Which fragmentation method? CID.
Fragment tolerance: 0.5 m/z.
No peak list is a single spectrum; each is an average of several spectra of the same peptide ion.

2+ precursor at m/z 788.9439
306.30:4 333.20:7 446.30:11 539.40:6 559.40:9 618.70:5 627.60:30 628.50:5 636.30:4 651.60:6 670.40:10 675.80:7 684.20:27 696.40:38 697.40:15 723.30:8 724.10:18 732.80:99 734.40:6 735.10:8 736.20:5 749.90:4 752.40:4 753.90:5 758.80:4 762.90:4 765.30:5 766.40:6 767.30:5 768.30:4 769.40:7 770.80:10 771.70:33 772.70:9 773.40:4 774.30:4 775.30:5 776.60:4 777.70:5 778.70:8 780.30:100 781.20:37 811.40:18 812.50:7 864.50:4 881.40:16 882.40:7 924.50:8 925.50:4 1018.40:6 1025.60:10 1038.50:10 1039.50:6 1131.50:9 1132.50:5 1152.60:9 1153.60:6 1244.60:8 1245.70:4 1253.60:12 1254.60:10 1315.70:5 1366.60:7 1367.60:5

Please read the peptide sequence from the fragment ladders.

The 2+ precursor at m/z 788.9439 corresponds to a neutral mass of 1575.873 Da.

With water plus a proton (19.018) as the starting point, the y ladder from the C-terminus reads:
y ion 333.20: +314.18 = a gap, perhaps K/Q + W
y ion 446.30: +113.10 = L/I
y ion 559.40: +113.10 = L/I
y ion 696.40: +137.00 = H
y ion 811.40: +115.00 = D
y ion 924.50: +113.10 = L/I
y ion 1038.50: +114.00 = N
y ion 1152.60: +114.10 = N
y ion 1253.60: +101.00 = T
y ion 1366.60: +113.00 = L/I
From the final y ion to the whole peptide (MH+): 210.28 = a gap, perhaps L/I + P

b series | from N-terminus | start H+ (1.007):
b ion 539.40: +538.39 = a gap that this step does not resolve
b ion 766.40: +227.00 = a gap, perhaps A + R, or K/Q + V, or L/I + N
b ion 881.40: +115.00 = D
b ion 1018.40: +137.00 = H
b ion 1131.50: +113.10 = L/I
b ion 1244.60: +113.10 = L/I
b ion 1315.70: +71.10 = A
Taking water and the last b ion from MH+ leaves 243.17 = a gap, perhaps D + K/Q, or E + N, or G + W, or R + S

Combined: {210.28}LTNNLDHLLA{243.17}. These steps give only the mass of each gap. Any L could be I.

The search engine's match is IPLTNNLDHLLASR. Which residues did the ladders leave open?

Gap 210.28 -> IP (210.137)
Gap 243.17 -> SR (243.133)
The whole peptide comes to 1575.873 Da, against 1575.873 measured.

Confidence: firm, 99%
Ions assigned:
b3-H2O: 306.30
y3: 333.20
y4: 446.30
b5: 539.40
y5: 559.40
y11²⁺: 627.60
b6-NH3: 636.30
y12²⁺: 684.20
y6: 696.40
y6 M+1: 697.40
y13²⁺: 732.80
b7: 766.40
precursor-H2O²⁺: 780.30
y7: 811.40
y7 M+1: 812.50
b8-NH3: 864.50
b8: 881.40
b8 M+1: 882.40
y8: 924.50
y8 M+1: 925.50
b9: 1018.40
y9: 1038.50
y9 M+1: 1039.50
b10: 1131.50
b10 M+1: 1132.50
y10: 1152.60
y10 M+1: 1153.60
b11: 1244.60
b11 M+1: 1245.70
y11: 1253.60
y11 M+1: 1254.60
b12: 1315.70
y12: 1366.60
y12 M+1: 1367.60